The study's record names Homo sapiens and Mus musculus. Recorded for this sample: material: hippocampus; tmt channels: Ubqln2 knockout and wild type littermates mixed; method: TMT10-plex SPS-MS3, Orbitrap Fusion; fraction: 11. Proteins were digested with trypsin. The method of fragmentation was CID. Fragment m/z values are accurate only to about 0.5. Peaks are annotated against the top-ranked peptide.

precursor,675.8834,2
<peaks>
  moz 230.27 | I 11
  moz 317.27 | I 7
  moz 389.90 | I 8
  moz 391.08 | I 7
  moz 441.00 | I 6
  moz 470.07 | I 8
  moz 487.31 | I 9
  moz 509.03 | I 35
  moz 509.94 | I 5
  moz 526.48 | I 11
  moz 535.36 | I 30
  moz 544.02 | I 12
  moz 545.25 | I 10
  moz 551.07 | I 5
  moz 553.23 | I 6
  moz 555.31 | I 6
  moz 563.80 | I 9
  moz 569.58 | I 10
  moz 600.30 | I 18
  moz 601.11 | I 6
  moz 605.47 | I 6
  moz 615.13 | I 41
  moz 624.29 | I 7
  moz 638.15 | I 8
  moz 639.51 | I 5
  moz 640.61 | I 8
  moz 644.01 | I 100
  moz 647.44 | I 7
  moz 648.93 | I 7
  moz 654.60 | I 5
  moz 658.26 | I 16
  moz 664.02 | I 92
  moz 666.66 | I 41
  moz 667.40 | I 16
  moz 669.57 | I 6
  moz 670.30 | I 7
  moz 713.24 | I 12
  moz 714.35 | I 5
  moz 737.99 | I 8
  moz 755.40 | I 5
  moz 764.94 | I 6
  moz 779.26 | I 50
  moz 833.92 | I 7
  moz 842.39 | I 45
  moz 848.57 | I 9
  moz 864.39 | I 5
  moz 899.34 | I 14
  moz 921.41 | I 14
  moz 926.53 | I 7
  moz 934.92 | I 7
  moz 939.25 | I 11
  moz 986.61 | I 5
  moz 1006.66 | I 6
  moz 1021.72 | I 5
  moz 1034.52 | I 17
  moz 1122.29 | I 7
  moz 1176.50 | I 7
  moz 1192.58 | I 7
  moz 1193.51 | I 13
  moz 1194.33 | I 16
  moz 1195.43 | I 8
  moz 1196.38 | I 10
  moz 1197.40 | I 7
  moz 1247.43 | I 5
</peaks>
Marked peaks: 842.39 [b6] | 666.66 [p-H2O++] | 509.03 [y5] | 600.30 [b4] | 1034.52 [y10] | 899.34 [b7] | 921.41 [y9] | 713.24 [b5] | 487.31 [b3] | 638.15 [y6] | 1176.50 [b10] | 317.27 [b1] | 601.11 [b4 isotope] | 864.39 [y8] | 509.94 [y5 isotope] | 714.35 [b5 isotope]
Likeliest peptide: [TMT6plex]-SLGLIEGYGGR - firm
Modified residues: a TMT 6/10/11-plex tag on the N-terminus
Calculated mass: 1349.7506 Da
Precursor neutral mass: 1349.752 Da
Residues whose order the peaks leave open: Y8-G10